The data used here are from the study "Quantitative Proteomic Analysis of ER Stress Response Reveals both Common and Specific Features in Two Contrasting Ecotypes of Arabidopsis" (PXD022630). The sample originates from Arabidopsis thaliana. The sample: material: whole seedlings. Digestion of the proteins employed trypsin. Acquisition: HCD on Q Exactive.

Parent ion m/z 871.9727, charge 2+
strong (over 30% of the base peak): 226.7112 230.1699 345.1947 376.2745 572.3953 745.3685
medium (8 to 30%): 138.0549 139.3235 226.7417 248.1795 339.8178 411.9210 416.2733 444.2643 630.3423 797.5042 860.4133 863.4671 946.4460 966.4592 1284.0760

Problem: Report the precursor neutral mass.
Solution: It comes to 1741.931 Da, via (m/z − 1.00728) × 2.

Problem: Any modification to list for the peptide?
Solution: Yes. On the peptide: a TMT 6/10/11-plex tag on the N-terminus and a TMT 6/10/11-plex tag on K11.

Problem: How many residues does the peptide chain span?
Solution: Peptide length = 11 residues.

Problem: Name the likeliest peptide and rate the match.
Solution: (+229.16)-DVWDNSPQPVK(+229.16)
ID confidence: firm, 99%
Other possibilities: nothing close

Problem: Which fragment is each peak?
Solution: 230.17 is whole tag, 345.19 is b1, 376.27 is y1, 416.27 is a2, 444.26 is b2, 572.40 is y3, 630.34 is b3, 745.37 is b4, 797.50 is y5, 863.47 is parent-NH3^2, 946.45 is b6

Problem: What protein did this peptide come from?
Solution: Emb1273 (AXX17_At1g43680, A0A178W402), residues 84 to 94.